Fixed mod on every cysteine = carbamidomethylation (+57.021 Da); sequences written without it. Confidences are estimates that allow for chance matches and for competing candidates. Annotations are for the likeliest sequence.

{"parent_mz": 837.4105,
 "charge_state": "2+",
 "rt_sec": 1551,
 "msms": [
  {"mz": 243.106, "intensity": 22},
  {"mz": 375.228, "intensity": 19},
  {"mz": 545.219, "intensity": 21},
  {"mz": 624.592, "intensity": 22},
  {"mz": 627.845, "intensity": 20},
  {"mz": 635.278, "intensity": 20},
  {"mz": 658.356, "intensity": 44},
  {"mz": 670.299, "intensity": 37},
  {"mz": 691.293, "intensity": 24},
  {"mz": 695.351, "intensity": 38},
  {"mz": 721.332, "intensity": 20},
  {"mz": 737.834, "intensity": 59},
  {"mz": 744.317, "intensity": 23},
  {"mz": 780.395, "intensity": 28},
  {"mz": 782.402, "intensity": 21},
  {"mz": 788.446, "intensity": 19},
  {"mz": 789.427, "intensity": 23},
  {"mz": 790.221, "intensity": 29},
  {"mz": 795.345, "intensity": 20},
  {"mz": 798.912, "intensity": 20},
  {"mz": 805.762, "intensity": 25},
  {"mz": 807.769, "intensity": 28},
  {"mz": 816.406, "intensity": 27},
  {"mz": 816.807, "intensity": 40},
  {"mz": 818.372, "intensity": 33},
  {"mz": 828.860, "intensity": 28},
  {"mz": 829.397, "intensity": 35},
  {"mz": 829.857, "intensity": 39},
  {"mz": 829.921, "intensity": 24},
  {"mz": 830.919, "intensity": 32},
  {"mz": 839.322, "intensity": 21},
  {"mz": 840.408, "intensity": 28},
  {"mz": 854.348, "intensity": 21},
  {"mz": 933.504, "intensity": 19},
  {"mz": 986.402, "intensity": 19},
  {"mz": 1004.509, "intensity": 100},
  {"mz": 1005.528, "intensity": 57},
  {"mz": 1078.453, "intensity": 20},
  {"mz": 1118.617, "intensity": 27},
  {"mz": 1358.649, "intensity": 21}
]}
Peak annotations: 375.228 = y3; 658.356 = y11 2+; 670.299 = b7; 780.395 = y13 2+; 933.504 = y7; 1004.509 = y8
Likeliest peptide: GGEDPTIACQK[Carbamyl]VISR, probability 35% or something unlisted, probability 65%

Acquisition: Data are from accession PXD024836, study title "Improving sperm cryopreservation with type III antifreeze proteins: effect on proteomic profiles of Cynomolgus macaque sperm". The sample: organism: Macaca fascicularis; material: sperm. The peptides result from digestion with trypsin. Which instrument? timsTOF Pro.